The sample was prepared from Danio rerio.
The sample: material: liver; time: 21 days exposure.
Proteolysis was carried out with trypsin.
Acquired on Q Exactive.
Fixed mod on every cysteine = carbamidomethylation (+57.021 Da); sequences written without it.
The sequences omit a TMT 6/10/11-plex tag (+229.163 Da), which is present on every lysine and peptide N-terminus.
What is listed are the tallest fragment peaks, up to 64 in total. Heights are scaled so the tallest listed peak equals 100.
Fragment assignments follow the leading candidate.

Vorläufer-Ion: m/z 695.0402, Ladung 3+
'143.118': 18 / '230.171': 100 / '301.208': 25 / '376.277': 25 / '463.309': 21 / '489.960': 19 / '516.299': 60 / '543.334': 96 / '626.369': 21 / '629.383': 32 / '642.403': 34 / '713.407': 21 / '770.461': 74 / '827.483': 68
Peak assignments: tag ion (230.171) | b(1) (301.208) | y(1) (376.277) | y(2) (463.309) | b(3) (543.334) | y(3) (626.369) | b(4) (642.403) | y(4) (713.407) | b(5) (770.461) | b(6) (827.483)
Top hit: ALEVQGPVTDMSYSK
Confidence: 0.99
Mods: only the fixed ones
Molecular formula: C86[13C]8H153N19[15N]2O29S
Monoisotopic mass: 2082.1073 Da
Matched intensity: 79%
Bond coverage: 9 of 14
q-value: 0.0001
Protein match: WD repeat domain 1 (wdr1, Q7ZVQ3)
Order taken from the database: L2-E3, P7-M11